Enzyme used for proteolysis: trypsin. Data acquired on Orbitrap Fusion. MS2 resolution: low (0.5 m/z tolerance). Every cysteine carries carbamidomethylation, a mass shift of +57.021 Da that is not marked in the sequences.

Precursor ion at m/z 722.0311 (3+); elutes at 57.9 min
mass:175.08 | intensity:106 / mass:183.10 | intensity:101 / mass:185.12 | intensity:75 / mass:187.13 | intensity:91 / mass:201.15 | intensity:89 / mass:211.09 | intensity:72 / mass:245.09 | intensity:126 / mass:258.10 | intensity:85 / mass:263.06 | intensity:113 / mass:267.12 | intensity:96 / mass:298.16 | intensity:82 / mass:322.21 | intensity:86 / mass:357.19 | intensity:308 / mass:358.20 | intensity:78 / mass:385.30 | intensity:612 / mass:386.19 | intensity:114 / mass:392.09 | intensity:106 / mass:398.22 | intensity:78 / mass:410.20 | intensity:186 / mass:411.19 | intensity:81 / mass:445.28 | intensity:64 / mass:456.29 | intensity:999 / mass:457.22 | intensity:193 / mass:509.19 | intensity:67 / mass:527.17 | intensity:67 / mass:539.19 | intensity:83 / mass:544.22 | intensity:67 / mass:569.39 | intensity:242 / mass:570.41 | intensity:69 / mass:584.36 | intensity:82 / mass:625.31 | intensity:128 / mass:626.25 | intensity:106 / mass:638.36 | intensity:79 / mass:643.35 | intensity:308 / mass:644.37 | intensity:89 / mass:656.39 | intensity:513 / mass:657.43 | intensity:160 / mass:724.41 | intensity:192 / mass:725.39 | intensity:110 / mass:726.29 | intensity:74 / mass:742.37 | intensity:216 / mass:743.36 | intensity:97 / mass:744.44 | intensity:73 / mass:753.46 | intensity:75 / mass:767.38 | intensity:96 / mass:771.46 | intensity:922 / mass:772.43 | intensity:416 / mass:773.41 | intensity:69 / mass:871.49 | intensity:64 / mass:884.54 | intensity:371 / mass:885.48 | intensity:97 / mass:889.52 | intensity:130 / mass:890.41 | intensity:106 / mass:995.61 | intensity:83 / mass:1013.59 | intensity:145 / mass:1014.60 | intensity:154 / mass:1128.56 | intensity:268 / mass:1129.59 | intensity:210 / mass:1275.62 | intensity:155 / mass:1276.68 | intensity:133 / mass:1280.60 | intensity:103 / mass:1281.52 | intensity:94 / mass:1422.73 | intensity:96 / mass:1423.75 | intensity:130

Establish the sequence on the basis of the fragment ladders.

The precursor ion (m/z 722.0311, charge 3+) has a neutral mass of 2163.071 Da.

y series, C-terminal end first, starting from the mass of water plus a proton (19.018):
y1 175.08: +156.06 = R
y3 385.30: +210.22 = a gap that could be L/I + P
y4 456.29: +70.99 = A
y5 569.39: +113.10 = L/I
y6 656.39: +87.00 = S
y7 771.46: +115.07 = D
y8 884.54: +113.08 = L/I
y9 1013.59: +129.05 = E
y10 1128.56: +114.97 = D
y11 1275.62: +147.06 = F
y12 1422.73: +147.11 = F
Last y ion to whole peptide (MH+): 741.35 = a gap, left open

b ladder, starting at 1.007 for a proton, read from the N-terminus:
b? 544.22: +543.21 = a gap, left open
b? 643.35: +99.13 = V
b? 742.37: +99.02 = V
b? 889.52: +147.15 = F
b? 1280.60: +391.08 = a gap, left open

Partial sequence: [543.21 Da]VVFFDELDSLA[210.22 Da]R. L = Leu or Ile.

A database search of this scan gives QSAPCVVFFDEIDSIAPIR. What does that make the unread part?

- QSAPC(cam): calculated 543.211, observed 543.21
- PI: calculated 210.137, observed 210.22
The whole peptide comes to 2163.067 Da, against 2163.071 measured.

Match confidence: 99%
Interpreted peaks:
175.08 y1
322.21 b6^2+
385.30 y3
386.19 y3 iso1
445.28 b8^2+
456.29 y4
457.22 y4 iso1
527.17 b5-17
544.22 b5
569.39 y5
570.41 y5 iso1
625.31 b6-18
643.35 b6
644.37 b6 iso1
656.39 y6
657.43 y6 iso1
724.41 b7-18
742.37 b7
743.36 b7 iso1
753.46 y7-18
771.46 y7
772.43 y7 iso1
871.49 b8-18
884.54 y8
885.48 y8 iso1
889.52 b8
995.61 b18^2+ or y9-18
1013.59 y9
1128.56 y10
1129.59 y10 iso1
1275.62 y11
1276.68 y11 iso1
1280.60 b11
1281.52 b11 iso1
1422.73 y12